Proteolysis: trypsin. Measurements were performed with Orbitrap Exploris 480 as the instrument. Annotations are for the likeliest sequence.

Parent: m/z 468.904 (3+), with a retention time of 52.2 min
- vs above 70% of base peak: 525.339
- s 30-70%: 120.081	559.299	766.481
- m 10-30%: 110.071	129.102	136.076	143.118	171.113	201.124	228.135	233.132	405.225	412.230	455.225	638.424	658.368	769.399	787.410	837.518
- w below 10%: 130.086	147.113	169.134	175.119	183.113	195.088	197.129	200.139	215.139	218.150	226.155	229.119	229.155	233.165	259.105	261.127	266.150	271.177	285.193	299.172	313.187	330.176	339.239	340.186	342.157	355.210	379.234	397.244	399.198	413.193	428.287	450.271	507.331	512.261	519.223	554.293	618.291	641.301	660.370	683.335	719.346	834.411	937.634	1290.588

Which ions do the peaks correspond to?
mz,ion
147.113,y1 +K
218.150,y2 +A
355.210,y3 +H
412.230,y4 +G
559.299,y5 +F
658.368,y6 +V
787.410,y7 +E
261.127,b2 +M(ox)L
519.223,b6
618.291,b7 +V
129.102,y1-18
130.086,y1-17
200.139,y2-18
201.124,y2-17
769.399,y7-18
197.129,b2-64
455.225,b6-64
554.293,b7-64
683.335,b8-64
233.132,a2
259.105,int(SGGG)
342.157,int(FGH)
413.193,int(FGHA)
110.071,imm(H)
120.081,imm(F)

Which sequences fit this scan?
M(ox)LSGGGVEVFGHAK (prob. 99%)
Likely co-fragmented peptide: VAGAIPPALK (2+), giving b2 171.113, b3 228.135, b4 299.172, y4 428.287, y5 525.339, y6 638.424, y8 766.481, y9 837.518